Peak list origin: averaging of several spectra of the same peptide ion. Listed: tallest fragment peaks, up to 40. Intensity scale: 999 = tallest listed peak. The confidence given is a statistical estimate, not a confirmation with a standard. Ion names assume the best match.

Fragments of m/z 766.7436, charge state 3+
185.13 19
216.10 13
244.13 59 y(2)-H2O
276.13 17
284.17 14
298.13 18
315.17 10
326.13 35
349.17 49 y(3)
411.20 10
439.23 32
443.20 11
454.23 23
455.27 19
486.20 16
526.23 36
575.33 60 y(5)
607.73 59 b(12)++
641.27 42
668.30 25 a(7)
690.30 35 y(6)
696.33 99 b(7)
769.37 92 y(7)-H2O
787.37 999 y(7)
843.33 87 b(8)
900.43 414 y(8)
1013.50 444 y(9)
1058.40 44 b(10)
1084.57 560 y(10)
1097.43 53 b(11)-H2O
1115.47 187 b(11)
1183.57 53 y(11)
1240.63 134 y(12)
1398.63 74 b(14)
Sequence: GLFHGAIM(+15.99)QSGVALLPDLISDK - 0.99
PTMs: oxidation on M8 | Elemental formula: C103H168N26O31S | Theoretical neutral mass: 2297.2090 Da | Bond coverage: 11 of 21 | Source protein: Pyrethroid hydrolase Ces2a (Ces2a, Q8K3R0) | Residues: 244-265 | Order not shown by the fragments: G1-I7, Q9-S10, S20-K22

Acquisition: Sample organism: Rattus norvegicus. The spectra were recorded with CID fragmentation. Fragment masses are of low resolution, good to about 0.5 m/z.